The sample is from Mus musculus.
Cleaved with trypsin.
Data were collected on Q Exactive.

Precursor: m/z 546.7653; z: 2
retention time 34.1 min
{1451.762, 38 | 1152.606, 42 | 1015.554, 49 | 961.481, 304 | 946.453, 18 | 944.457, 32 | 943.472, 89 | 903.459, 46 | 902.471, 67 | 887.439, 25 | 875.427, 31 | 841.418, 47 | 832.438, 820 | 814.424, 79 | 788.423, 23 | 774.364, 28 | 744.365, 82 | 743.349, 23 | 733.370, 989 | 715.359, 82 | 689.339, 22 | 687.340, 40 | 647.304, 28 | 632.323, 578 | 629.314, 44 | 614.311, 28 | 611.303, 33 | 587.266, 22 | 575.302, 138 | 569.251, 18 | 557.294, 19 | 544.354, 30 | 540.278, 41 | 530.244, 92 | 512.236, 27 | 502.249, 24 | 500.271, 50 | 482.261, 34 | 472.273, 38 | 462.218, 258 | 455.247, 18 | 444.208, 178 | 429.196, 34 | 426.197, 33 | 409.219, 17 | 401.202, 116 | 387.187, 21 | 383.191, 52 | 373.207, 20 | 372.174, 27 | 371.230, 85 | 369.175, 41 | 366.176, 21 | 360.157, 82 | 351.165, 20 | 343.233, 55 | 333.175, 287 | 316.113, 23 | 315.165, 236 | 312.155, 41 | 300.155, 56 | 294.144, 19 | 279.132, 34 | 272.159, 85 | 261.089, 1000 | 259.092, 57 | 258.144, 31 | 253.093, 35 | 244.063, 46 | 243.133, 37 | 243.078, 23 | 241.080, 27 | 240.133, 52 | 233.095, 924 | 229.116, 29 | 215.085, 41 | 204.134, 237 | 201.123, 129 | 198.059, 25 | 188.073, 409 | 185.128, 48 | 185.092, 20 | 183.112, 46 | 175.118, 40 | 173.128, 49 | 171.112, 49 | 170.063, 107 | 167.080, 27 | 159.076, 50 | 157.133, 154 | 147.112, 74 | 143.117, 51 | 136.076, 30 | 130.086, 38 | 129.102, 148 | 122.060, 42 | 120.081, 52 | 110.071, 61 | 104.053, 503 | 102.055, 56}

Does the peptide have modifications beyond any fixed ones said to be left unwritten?
No.

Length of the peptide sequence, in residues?
Peptide length = 10 residues.

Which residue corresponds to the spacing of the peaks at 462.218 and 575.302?
The observed gap, 113.084, agrees with the residue mass of leucine or isoleucine (L/I), 113.084.

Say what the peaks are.
261.089 is b2 | 733.370 is y7 | 233.095 is a2 | 832.438 is y8 | 632.323 is y6 | 104.053 is Imm-M | 961.481 is y9 | 333.175 is y3 | 462.218 is y4 | 204.134 is y2 | 315.165 is y3-H2O | 444.208 is y4-H2O | 129.102 is y1-H2O | 575.302 is y5 | 201.123 is VT internal | 401.202 is TGLE internal | 943.472 is y9-H2O | 272.159 is TGL internal | 371.230 is VTGL internal | 360.157 is b3 | 715.359 is y7-H2O | 814.424 is y8-H2O | 147.112 is y1 | 259.092 is EE internal | 300.155 is GLE internal | 102.055 is Imm-E | 240.133 is VTG-H2O internal | 143.117 is GL-CO internal | 159.076 is TG internal | 171.112 is GL internal | 173.128 is VT-CO internal | 183.112 is VT-H2O internal | 130.086 is y1-NH3 | 243.133 is LE internal | 429.196 is GLEE internal | 944.457 is y9-NH3 | 258.144 is VTG internal | 229.116 is EV internal | 614.311 is y6-H2O | 241.080 is EE-H2O internal | 372.174 is LEE internal | 243.078 is b2-H2O | 316.113 is EEG internal | 387.187 is EVTG internal | 557.294 is y5-H2O

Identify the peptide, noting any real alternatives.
{"MEVTGLEEGK": "high"}

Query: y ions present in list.
y1, y2, y3, y4, y5, y6, y7, y8 and y9.

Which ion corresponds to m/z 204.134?
Peak m/z 204.134 -> y2: the last 2 residues (GK), charge 1+.

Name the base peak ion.
Ion b2 is the peak at m/z 261.089: the first 2 residues (ME), charge 1+.

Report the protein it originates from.
Titin (Ttn, A2ASS6), residues 15435 to 15444.